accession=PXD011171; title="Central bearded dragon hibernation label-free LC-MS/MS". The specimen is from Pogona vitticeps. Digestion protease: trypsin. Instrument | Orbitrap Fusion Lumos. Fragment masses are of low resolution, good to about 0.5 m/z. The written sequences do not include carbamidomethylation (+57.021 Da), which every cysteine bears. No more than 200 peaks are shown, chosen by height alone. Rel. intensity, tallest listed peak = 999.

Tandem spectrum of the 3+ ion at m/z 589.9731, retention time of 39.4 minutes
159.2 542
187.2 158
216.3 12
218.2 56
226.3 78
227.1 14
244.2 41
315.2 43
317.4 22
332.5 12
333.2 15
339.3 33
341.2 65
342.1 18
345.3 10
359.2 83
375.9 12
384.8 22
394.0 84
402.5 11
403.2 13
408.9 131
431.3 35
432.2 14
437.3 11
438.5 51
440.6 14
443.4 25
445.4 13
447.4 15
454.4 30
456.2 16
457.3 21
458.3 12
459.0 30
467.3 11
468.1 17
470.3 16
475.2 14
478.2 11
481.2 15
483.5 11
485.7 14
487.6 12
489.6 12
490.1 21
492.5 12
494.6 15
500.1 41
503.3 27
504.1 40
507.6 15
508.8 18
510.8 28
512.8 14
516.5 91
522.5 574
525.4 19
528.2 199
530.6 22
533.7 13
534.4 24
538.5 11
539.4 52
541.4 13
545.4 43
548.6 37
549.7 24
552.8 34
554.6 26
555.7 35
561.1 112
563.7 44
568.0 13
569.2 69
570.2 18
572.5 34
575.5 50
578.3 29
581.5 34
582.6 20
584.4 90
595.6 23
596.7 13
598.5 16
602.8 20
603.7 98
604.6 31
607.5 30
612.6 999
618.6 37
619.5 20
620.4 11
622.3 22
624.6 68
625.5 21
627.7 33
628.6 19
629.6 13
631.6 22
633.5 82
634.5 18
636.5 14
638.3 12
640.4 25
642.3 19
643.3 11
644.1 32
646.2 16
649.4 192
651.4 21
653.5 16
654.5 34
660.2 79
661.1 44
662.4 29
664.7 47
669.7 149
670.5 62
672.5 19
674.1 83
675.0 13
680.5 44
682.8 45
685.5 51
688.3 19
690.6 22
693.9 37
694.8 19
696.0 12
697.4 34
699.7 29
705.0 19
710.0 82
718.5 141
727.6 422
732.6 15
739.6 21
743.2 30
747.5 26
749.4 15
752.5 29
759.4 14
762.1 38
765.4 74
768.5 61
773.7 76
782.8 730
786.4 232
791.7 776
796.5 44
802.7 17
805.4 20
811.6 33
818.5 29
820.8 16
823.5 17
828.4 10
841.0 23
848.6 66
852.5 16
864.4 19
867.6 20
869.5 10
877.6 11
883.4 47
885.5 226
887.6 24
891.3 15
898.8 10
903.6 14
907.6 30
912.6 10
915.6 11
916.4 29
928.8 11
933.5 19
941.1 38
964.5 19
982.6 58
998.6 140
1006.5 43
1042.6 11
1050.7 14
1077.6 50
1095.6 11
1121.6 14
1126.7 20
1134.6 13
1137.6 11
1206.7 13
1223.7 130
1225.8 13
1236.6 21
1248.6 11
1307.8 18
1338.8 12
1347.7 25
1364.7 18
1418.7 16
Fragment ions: 218.2 y(2)+ +AK; 431.3 y(4)+ +NV; 649.4 y(6)+ +SM; 786.4 y(7)+ +H; 394.0 y(7)++; 885.5 y(8)+ +V; 443.4 y(8)++; 998.6 y(9)+ +I; 1126.7 y(10)+ +K; 1223.7 y(11)+ +P; 612.6 y(11)++; 408.9 y(11)+++; 727.6 y(13)++ +DD; 791.7 y(14)++ +Q; 841.0 y(15)++ +V; 561.1 y(15)+++; 187.2 b(2)+ +SV; 315.2 b(3)+ +Q; 883.4 b(8)+; 982.6 b(9)+ +V; 718.5 y(13)-H2O++; 159.2 a(2)+; 528.2 b(5)-NH3+ or y(14)+++; 603.7 b(11)++ or y(11)-H2O++; 669.7 b(12)++ or y(12)++; 584.4 p-H2O+++; 432.2 y(4)+ iso1
Call: SVQDDPKIVHSMNVAK
Estimated probability: 0.99
Modified residues: none; Chemical formula: C75H126N22O25S; Error: -0.6 ppm; Backbone bonds with an ion: 11 of 15; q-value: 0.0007; From protein: Nebulin isoform X1 (NEB, A0ABM5F1Q5); Organism: Pogona vitticeps; Precursor neutral mass: 1766.897 Da